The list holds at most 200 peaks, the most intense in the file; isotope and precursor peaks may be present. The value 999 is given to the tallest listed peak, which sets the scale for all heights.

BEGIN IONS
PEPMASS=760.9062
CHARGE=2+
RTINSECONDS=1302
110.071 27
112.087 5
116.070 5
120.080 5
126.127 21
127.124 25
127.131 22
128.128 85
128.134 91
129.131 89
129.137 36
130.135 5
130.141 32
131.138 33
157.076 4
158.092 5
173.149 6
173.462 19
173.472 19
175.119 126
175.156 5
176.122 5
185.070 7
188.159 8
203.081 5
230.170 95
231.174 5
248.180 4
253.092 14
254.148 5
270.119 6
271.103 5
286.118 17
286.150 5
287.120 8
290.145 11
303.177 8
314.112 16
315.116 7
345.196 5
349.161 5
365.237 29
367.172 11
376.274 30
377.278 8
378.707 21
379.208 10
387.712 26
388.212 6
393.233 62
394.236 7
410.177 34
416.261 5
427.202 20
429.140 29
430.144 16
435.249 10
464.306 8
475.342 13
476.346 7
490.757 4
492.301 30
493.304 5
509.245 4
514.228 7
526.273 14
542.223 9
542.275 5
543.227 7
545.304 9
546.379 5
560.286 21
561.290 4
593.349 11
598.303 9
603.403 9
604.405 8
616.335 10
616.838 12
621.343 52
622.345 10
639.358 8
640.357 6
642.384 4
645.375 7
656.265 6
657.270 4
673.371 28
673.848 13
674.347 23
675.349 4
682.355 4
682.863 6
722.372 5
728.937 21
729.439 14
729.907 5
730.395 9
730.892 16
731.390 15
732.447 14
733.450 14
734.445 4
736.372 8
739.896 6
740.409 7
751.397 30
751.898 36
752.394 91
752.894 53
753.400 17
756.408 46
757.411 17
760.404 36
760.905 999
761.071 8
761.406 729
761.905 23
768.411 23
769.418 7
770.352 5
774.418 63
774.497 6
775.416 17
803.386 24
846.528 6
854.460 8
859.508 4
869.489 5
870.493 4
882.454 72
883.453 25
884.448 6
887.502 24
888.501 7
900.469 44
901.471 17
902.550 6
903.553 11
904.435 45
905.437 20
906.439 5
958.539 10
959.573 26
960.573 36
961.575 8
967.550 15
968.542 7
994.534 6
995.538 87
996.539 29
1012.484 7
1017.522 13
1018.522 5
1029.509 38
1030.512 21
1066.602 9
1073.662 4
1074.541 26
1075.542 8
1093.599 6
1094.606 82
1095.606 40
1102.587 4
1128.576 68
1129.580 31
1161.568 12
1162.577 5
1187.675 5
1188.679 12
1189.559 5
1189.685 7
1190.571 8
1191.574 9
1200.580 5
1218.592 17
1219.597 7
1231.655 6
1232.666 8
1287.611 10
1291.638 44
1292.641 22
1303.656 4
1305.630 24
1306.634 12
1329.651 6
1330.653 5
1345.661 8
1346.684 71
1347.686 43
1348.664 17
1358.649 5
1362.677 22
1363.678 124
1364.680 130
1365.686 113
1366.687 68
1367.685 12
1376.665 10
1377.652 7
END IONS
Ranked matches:
- (+229.16)-YVEFNLVHDR	very strong, 99%
Mods: a TMT 6/10/11-plex tag on the N-terminus
Molecular formula: C67[13C]4H106N17[15N]O19
Calculated monoisotopic mass: 1519.7986 Da
Mass error: -0.5 ppm
Explained intensity: 65%
Cleavages seen: 9 of 9
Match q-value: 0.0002
Taxon: Chaetomium thermophilum
Order not shown by the fragments: none
Ions assigned:
ion	m/z
immonium H	110.071
immonium R-17	112.087
immonium F	120.080
reporter ion	126.127
reporter ion	127.124
reporter ion	127.131
reporter ion	128.128
reporter ion	128.134
reporter ion	129.131
reporter ion	129.137
reporter ion	130.135
reporter ion	130.141
reporter ion	131.138
y1-17	158.092
y1	175.119
y1+i	176.122
intact tag	230.170
intact tag+i	231.174
int. HD	253.092
y2	290.145
a1	365.237
b1	393.233
b1+i	394.236
y3-17	410.177
y3	427.202
a2	464.306
b2	492.301
b2+i	493.304
y4-17	509.245
y4	526.273
a3	593.349
b8^2	616.335
b8^2+i	616.838
b3	621.343
b3+i	622.345
y5	639.358
y5+i	640.357
b9^2	673.848
y6-17	736.372
precursor-18^2	751.898
precursor-17^2	752.394
precursor-17^2+i	752.894
precursor-17^2+2i	753.400
precursor^2	760.905
precursor^2+i	761.406
precursor^2+2i	761.905
b4	768.411
b4+i	769.418
a5	854.460
b5	882.454
b5+i	883.453
b5+2i	884.448
y7	900.469
y7+i	901.471
b6	995.538
b6+i	996.539
y8-17	1012.484
y8	1029.509
y8+i	1030.512
b7	1094.606
b7+i	1095.606
y9	1128.576
y9+i	1129.580
b8	1231.655
b8+i	1232.666
b9	1346.684
b9+i	1347.686

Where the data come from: Sample: Thermochaetoides thermophila. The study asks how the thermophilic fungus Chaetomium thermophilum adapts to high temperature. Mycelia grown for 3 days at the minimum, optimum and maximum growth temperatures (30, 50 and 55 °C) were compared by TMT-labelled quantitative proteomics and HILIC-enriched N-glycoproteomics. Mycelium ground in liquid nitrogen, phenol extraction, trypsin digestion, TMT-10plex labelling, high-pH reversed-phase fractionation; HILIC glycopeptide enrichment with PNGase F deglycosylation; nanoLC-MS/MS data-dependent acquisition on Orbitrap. Sample details: strain: CGMCC 3.17990; material: mycelium; medium: CCM medium; time: 3 days growth; temperature: 30, 50 and 55 °C mixed in one TMT set; fraction: 3. The proteins were cleaved with trypsin. Spectra from Q Exactive Plus, fragmentation method HCD.